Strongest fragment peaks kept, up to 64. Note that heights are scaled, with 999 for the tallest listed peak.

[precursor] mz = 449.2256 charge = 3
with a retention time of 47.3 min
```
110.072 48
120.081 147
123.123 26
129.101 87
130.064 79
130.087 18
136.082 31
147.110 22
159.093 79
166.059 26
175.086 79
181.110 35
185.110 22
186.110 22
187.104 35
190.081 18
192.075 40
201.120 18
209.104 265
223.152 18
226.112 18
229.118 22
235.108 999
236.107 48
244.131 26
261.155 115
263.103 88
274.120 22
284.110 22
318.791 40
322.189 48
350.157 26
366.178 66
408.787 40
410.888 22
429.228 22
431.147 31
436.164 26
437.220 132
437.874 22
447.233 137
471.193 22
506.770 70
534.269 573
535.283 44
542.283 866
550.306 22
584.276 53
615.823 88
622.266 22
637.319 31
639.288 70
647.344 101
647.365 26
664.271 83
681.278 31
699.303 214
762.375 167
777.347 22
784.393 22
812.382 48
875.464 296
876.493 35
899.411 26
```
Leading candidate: DFAHIDLSWNK, probability 0.99
Mods: none
Formula: C62H88N16O18
Theoretical neutral mass: 1344.6463 Da
Error: +6.5 ppm
Intensity explained: 80%
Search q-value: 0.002
Peak annotations:
a2	235.108
y9++	542.283
y4	534.269
y7	875.464
internal AH	209.104
b6	699.303
y6	762.375
immonium F	120.081
y3	447.233
y2	261.155
y5	647.344
b2	263.103
y10++	615.823
y1-H2O	129.101
immonium W	159.093
y8++	506.770
internal HID	366.178
b5	584.276
immonium H	110.072
b4++	236.107
b7	812.382
y2-NH3	244.131
b6++	350.157
b8	899.411
y1	147.110
internal ID	229.118
internal SW	274.120
y7-H2O++	429.228
b4	471.193
a7	784.393
y1-NH3	130.087
internal LS	201.120

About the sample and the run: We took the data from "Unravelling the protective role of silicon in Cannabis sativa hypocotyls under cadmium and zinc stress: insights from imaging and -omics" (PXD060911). Sample organism: Cannabis sativa. Conditions of this sample: material: hypocotyl; treatment: control. The proteins had been digested by trypsin. Note that the data were acquired on TripleTOF 6600 with CID fragmentation.